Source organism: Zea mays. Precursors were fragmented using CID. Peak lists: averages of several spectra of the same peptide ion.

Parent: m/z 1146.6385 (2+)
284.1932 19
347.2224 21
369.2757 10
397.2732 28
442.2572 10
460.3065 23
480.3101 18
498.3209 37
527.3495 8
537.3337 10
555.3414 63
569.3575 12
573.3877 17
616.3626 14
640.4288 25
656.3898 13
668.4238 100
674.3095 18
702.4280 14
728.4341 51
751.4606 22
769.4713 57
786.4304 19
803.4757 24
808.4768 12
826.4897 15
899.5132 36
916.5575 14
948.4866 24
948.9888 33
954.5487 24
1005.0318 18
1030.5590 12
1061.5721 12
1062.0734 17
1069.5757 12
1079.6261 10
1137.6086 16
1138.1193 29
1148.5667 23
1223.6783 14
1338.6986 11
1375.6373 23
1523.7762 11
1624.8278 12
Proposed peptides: {"VALITGITGQDGSYLTELLLSK": "99%"}
Chemical formula: C103H174N24O34
Intensity explained: 77%
Stretches of unproven order: V1-A2, G12-S13, L20-K22
Ion assignments:
- b7, 668.4238
- b6, 555.3414
- b8, 769.4713
- b5, 498.3209
- y18++ 13C, 948.9888
- p-NH3++, 1138.1193
- b4, 397.2732
- a7, 640.4288
- y7, 803.4757
- y18++, 948.4866
- b10, 954.5487
- y4, 460.3065
- b8-H2O, 751.4606
- y3, 347.2224
- b3, 284.1932
- b5-H2O, 480.3101
- y19++, 1005.0318
- y5, 573.3877
- y20++ 13C, 1062.0734
- p-H2O++, 1137.6086
- b9, 826.4897
- y8, 916.5575
- y11, 1223.6783
- y6, 702.4280
- b9-H2O, 808.4768
- y20++, 1061.5721
- b11, 1069.5757
- y15, 1624.8278
- y14, 1523.7762
- y12, 1338.6986
- y9, 1079.6261
- a4, 369.2757
- b6-H2O, 537.3337
- a6, 527.3495